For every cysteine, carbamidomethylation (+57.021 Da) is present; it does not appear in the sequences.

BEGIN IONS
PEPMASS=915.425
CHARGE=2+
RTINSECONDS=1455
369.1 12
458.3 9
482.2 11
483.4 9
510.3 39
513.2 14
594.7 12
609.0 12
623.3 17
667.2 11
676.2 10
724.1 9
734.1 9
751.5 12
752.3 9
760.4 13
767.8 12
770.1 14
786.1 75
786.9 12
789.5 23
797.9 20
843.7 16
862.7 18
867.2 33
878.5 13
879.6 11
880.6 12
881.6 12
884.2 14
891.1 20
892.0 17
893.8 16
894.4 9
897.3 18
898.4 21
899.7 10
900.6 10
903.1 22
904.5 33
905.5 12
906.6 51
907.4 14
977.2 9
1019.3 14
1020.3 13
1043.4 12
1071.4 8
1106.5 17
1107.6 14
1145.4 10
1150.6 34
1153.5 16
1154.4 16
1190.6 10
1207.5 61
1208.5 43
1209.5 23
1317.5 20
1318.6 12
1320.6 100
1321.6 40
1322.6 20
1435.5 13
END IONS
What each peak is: 513.2 [y5] | 676.2 [y6 +Y] | 789.5 [y7 +L] | 904.5 [y8 +D] | 1019.3 [y9 +D] | 1106.5 [y10 +S] | 1207.5 [y11 +T] | 1320.6 [y12 +I] | 786.1 [y14^2 +HI] | 510.3 [b5] | 623.3 [b6 +I] | 1317.5 [b12] | 369.1 [a4] | 482.2 [a5] | 898.4 [a9] | 906.6 [p-H2O^2] | 905.5 [y8 isotope] | 1107.6 [y10 isotope] | 1208.5 [y11 isotope] | 1318.6 [b12 isotope] | 1321.6 [y12 isotope]
First choice: SGDHIITSDDLYGGSHR [very high, 99%]
Modified residues: none
Elemental formula: C76H116N24O29
Calculated monoisotopic mass: 1828.8340 Da
Matched intensity: 51%
Cleavages seen: 9 of 16
Precursor neutral mass: 1828.835 Da
Order taken from the database: S1-D3, H4-I5, G13-R17

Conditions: Organism: Eubacterium limosum. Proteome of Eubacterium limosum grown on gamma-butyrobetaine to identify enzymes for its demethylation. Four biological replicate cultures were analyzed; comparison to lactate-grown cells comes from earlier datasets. Digestion protease: trypsin. Measured on Orbitrap Fusion. Fragment m/z values are accurate only to about 0.5.